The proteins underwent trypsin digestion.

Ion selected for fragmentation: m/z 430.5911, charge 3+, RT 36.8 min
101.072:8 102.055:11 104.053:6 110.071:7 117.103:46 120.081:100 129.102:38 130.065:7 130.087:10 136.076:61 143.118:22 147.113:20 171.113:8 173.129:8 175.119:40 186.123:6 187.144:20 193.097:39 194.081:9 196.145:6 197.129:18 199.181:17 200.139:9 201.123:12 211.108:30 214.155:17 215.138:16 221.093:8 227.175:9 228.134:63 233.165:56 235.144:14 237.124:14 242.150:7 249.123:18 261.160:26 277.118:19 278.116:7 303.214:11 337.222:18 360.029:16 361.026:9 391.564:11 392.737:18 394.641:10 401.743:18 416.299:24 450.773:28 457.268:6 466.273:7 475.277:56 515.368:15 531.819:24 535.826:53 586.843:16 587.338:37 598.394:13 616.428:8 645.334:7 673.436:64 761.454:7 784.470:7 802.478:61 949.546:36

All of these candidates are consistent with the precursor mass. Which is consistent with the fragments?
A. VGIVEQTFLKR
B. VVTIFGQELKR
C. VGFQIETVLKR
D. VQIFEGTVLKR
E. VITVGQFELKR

VQIFEGTVLKR (D).

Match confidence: 99%
Identified fragments: imm Q = 101.072, imm E = 102.055, imm F = 120.081, internal TV-CO = 173.129, y1 = 175.119, a2 = 200.139, internal TV = 201.123, b2-NH3 = 211.108, internal QI-CO = 214.155, b2 = 228.134, internal IF-CO = 233.165, internal QI = 242.150, internal FE-CO = 249.123, internal IF = 261.160, internal FE = 277.118, y2 = 303.214, y6^2 = 337.222, y7-H2O^2 = 392.737, y7^2 = 401.743, y3 = 416.299, y8-H2O^2 = 466.273, y8^2 = 475.277, y4 = 515.368, y9^2 = 531.819, y10-H2O^2 = 586.843, y10-NH3^2 = 587.338, y6 = 673.436, y7-H2O = 784.470, y7 = 802.478, y8 = 949.546